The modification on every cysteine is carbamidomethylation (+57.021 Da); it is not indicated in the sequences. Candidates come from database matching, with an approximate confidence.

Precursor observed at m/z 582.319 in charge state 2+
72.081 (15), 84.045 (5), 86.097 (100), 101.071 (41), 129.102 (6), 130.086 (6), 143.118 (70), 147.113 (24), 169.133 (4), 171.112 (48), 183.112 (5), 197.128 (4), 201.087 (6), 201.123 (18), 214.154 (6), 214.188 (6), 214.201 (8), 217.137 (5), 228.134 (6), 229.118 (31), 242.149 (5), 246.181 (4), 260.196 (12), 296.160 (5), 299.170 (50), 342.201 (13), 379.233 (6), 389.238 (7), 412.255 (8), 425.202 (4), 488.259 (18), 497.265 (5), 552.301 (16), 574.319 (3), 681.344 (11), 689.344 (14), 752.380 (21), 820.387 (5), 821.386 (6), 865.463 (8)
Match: AVQLAEYEIK
Assignment confidence: 99%
Modified residues: none
Backbone bonds with an ion: 8 of 9
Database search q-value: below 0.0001
Protein match: Serine/threonine-protein phosphatase (CNAG_03706, J9VIH2)
Location: 27-36
Observed mass: 1162.623 Da
Fragment ions: 72.081 imm. V; 84.045 imm. E-H2O; 86.097 imm. L/I; 101.071 imm. Q; 129.102 y1-H2O; 130.086 y1-NH3; 143.118 a2; 147.113 y1; 171.112 b2; 201.087 internal-AE; 214.154 internal-QL-CO; 228.134 internal-VQ; 242.149 internal-QL; 260.196 y2; 299.170 b3; 389.238 y3; 412.255 b4; 488.259 y8-H2O^2; 497.265 y8^2; 552.301 y4; 681.344 y5; 752.380 y6; 865.463 y7
Apparently also in the isolation window: LDLMDQEAVK (2+, m/z 581.29): 229.118 b2; 246.181 y2; 342.201 b3; 574.319 y5; 689.344 y6; 820.387 y7

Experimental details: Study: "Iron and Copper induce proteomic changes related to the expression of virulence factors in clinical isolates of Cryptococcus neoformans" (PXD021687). The sample derives from Cryptococcus neoformans VNI. Conditions of this sample: strain: clinical isolate 2807 (VNI); material: cytoplasmic protein extract of yeast cells; medium: minimal medium. Proteins were proteolysed with trypsin. Run on Q Exactive HF.